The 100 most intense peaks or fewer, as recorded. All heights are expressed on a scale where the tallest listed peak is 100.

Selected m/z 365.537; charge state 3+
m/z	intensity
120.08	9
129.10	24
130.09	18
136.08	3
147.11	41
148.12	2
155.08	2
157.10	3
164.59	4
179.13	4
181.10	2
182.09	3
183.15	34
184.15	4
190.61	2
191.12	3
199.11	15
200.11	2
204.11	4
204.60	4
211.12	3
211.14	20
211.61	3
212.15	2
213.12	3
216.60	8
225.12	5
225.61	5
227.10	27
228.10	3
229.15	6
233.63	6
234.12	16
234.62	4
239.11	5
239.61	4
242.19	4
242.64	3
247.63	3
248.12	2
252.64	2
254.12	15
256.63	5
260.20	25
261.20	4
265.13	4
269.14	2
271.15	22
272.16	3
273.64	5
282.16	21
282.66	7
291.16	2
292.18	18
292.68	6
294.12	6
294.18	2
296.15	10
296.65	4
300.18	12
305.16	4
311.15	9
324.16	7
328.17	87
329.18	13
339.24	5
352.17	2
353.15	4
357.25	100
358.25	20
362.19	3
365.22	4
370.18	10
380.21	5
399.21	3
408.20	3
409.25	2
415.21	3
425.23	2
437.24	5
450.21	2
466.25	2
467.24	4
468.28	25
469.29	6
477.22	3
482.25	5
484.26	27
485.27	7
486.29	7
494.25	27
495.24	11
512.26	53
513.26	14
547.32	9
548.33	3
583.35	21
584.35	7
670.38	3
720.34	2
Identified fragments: y1 at 147.11 | y2 at 260.20 | y3 at 357.25 | y3(2+) at 179.13 | y4 at 486.29 | y5 at 583.35 | y5(2+) at 292.18 | y6 at 670.38 | b2 at 271.15 | b2(2+) at 136.08 | b3 at 328.17 | b3(2+) at 164.59 | b4 at 425.23 | b4(2+) at 213.12 | b5 at 512.26 | b5(2+) at 256.63 | b6(2+) at 305.16 | y1-H2O at 129.10 | y1-NH3 at 130.09 | y2-H2O at 242.19 | y3-H2O at 339.24 | y4-H2O at 468.28 | b2-NH3 at 254.12 | b3-NH3 at 311.15 | b4-NH3 at 408.20 | b4-H2O(2+) at 204.11 | b4-NH3(2+) at 204.60 | b5-H2O at 494.25 | b5-H2O(2+) at 247.63 | b5-NH3(2+) at 248.12 | b6-H2O(2+) at 296.15 | b7-H2O at 720.34 | a3 at 300.18 | a5 at 484.26 | internal-GP at 155.08 | internal-PL-CO at 183.15 | internal-PE-CO at 199.11 | internal-PL at 211.14 | internal-PE at 227.10 | internal-PEP at 324.16 | internal-PEPL at 437.24 | y1 M+1 at 148.12 | internal-PL-CO M+1 at 184.15 | internal-PE-CO M+1 at 200.11 | internal-PL M+1 at 212.15 | internal-PE M+1 at 228.10 | y2 M+1 at 261.20 | b2 M+1 at 272.16 | y5(2+) M+1 at 292.68 | b6-H2O(2+) M+1 at 296.65 | b3 M+1 at 329.18 | y3 M+1 at 358.25 | y4-H2O M+1 at 469.29 | a5 M+1 at 485.27 | b5 M+1 at 513.26 | y5 M+1 at 584.35
Sequence: NRGPSPEPLK
P(correct): 99%
Alternatives: nothing close
PTMs: none | Chemical formula: C47H79N15O15 | Monoisotopic mass: 1093.5880 Da | Explained intensity: 79% | Bond coverage: 8 of 9 | Neutral mass: 1093.589 Da

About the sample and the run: The sample: run type: standard. Fragmentation = HCD. Source: synthetic peptides.